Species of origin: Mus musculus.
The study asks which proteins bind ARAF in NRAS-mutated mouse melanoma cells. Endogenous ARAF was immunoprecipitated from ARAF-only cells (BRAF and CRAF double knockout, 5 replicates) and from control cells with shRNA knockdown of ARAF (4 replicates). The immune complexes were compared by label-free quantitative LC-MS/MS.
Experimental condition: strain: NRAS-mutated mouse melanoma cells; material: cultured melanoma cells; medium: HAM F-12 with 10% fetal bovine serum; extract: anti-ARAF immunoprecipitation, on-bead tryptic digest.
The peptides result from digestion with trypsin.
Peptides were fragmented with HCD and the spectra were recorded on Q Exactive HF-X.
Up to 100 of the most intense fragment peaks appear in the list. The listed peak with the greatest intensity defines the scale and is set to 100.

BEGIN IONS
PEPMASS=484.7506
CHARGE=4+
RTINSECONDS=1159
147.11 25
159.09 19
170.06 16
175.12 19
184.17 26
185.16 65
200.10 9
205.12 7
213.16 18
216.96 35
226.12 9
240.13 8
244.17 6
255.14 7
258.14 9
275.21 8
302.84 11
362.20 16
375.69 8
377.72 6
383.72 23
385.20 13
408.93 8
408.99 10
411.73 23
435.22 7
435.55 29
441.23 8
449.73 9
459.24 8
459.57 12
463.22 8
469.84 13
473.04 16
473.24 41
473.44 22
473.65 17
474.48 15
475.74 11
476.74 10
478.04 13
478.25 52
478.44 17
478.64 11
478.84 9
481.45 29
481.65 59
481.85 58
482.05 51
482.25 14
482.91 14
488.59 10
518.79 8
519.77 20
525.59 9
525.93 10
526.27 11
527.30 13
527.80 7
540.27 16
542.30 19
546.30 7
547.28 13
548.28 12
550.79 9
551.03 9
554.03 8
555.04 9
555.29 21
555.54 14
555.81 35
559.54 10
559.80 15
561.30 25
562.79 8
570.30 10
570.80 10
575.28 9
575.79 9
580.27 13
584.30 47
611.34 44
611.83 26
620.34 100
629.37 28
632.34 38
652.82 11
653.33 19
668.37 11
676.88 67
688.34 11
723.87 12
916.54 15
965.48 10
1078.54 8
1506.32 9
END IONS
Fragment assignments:
y1	147.11
y2-NH3	258.14
y3	362.20
b7-NH3(2+)	375.69
y7(2+)	385.20
b12(3+)	435.55
b8-NH3(2+)	441.23
b8(2+)	449.73
b13(3+)	459.24
b13(3+)+i	459.57
y4-NH3	473.24
b14(3+)	482.91
y10(2+)	519.77
b15(3+)	525.59
b10-NH3(2+)	540.27
b5	542.30
y5	561.30
b11-NH3(2+)	575.79
b11(2+)	584.30
y6	632.34
b12(2+)	652.82
b13(2+)	688.34
b14(2+)	723.87
b10-H2O	1078.54
Best candidate: GAREKPQMPTAHAAQSQK
Reliability: very likely, 90%
PTMs: none
Chemical formula: C80H134N28O26S
Monoisotopic mass: 1934.9745 Da
Precursor mass error: -0.6 ppm
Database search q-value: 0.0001
Protein: Ubiquitin-associated protein 2 (Ubap2, Q91VX2)
Location: 12-29
Protein's organism: Mus musculus
Residues whose order the peaks leave open: G1-K5, P6-M8, P9-A11, S16-Q17